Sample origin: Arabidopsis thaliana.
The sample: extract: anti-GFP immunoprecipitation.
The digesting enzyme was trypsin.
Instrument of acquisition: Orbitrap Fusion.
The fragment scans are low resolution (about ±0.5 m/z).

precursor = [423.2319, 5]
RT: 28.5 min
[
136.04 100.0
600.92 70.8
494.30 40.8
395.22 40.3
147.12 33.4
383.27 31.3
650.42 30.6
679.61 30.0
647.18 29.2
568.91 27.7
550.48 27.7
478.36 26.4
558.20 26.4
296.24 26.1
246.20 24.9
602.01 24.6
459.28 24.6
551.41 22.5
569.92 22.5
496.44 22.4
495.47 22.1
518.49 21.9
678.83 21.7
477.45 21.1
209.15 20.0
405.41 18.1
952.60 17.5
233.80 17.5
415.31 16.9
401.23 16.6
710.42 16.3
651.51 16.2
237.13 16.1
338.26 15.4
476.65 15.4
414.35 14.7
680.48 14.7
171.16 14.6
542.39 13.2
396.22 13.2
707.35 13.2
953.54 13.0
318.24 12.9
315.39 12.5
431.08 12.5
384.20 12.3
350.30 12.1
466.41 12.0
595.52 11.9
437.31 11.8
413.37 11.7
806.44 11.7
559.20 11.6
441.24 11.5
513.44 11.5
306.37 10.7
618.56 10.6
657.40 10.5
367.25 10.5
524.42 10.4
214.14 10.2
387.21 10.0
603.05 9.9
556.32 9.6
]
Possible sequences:
1) YGTHVVVGVTM(+15.99)GGKDVIHVK (near certain, 99%)
Modified residues: oxidation on M11 | Molecular formula: C94H154N26O27S | Monoisotopic mass: 2111.1197 Da | Bonds covered: 14 of 19 | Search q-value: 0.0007 | Measured neutral mass: 2111.123 Da | Order taken from the database: Y1-H4, G12-K14
Annotated peaks:
ion	m/z
y1	147.12
y2	246.20
y3	383.27
y4	496.44
y5	595.52
y6	710.42
y9	952.60
y10++	550.48
y11++	600.92
y12++	650.42
y13++	678.83
b4	459.28
b5	558.20
b6	657.40
y4-H2O	478.36
b4-H2O	441.24
imm. Y	136.04
b5 13C	559.20
y9 13C	953.54